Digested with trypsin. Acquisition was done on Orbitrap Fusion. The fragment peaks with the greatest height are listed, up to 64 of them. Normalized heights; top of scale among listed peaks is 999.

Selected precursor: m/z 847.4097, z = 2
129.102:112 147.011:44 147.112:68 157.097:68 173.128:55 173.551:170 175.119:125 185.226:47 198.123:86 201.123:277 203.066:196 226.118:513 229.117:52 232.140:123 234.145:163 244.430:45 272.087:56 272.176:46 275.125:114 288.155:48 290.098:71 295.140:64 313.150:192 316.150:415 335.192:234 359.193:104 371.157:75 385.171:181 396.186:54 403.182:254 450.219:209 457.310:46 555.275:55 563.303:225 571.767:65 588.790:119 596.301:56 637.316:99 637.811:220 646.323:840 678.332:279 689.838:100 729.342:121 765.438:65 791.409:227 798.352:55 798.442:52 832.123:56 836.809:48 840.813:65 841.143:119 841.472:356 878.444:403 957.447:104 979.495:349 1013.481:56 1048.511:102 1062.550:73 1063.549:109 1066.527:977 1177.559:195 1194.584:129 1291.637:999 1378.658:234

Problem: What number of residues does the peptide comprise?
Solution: Its length is 16 residues.

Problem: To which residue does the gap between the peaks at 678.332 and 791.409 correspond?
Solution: The spacing of 113.077 matches leucine or isoleucine (L/I), whose residue mass is 113.084.

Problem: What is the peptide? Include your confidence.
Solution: SDISPQSTSLDLDTSK (99%)

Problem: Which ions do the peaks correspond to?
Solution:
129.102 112 y1-18
147.011 44 n/a
147.112 68 y1
157.097 68 n/a
173.128 55 int(IS-28)
173.551 170 n/a
175.119 125 n/a
185.226 47 n/a
198.123 86 int(PQ-28)
201.123 277 int(IS)
203.066 196 b2
226.118 513 int(PQ)
229.117 52 int(DI)
232.140 123 n/a
234.145 163 y2
244.430 45 n/a
272.087 56 n/a
272.176 46 n/a
275.125 114 n/a
288.155 48 a3
290.098 71 n/a
295.140 64 int(SPQ-18)
313.150 192 int(SPQ)
316.150 415 b3
335.192 234 y3
359.193 104 n/a
371.157 75 n/a
385.171 181 b4-18
396.186 54 n/a
403.182 254 b4
450.219 209 y4
457.310 46 n/a
555.275 55 n/a
563.303 225 y5
571.767 65 n/a
588.790 119 y11-18^2+
596.301 56 n/a
637.316 99 y12-18^2+
637.811 220 y12-17^2+
646.323 840 y12^2+
678.332 279 y6
689.838 100 y13^2+
729.342 121 n/a
765.438 65 n/a
791.409 227 y7
798.352 55 n/a
798.442 52 n/a
832.123 56 n/a
836.809 48 n/a
840.813 65 n/a
841.143 119 n/a
841.472 356 n/a
878.444 403 y8
957.447 104 n/a
979.495 349 y9
1013.481 56 n/a
1048.511 102 y10-18
1062.550 73 n/a
1063.549 109 n/a
1066.527 977 y10
1177.559 195 y11-17
1194.584 129 y11
1291.637 999 y12
1378.658 234 y13

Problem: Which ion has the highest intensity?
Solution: m/z 1291.637 represents y12, namely the last 12 residues (PQSTSLDLDTSK), charge 1+.

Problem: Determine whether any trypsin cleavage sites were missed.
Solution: No.